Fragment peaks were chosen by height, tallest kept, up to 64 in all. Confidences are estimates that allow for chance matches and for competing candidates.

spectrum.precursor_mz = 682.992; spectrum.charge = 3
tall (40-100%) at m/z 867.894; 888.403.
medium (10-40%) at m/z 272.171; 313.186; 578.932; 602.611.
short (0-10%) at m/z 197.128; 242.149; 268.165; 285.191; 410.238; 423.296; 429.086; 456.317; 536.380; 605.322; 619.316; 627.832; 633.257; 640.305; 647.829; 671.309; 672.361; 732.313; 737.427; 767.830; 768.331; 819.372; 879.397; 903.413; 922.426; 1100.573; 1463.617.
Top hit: GALAPGM(+15.99)DDGIGGAASFRDPR
Estimated confidence: weak, 60%
Other possibilities: another sequence or form, weak, 40%
Neutral mass: 2045.954 Da
Identified fragments: 272.171 y2, 819.372 y16^2, 867.894 y17^2, 903.413 y18^2, 602.611 y18^3, 640.305 y19^3, 242.149 b3, 313.186 b4, 410.238 b5, 888.403 b19^2, 672.361 y5-H2O, 879.397 b19-H2O^2, 285.191 a4

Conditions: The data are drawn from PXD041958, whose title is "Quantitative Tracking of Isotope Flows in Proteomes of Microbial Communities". The sample: organism: acid mine drainage microbial community; material: biofilm; time: time point 0; setting: laboratory bioreactor, 40 °C, aerobic. enzyme=trypsin. Acquired on LTQ Orbitrap Velos with CID.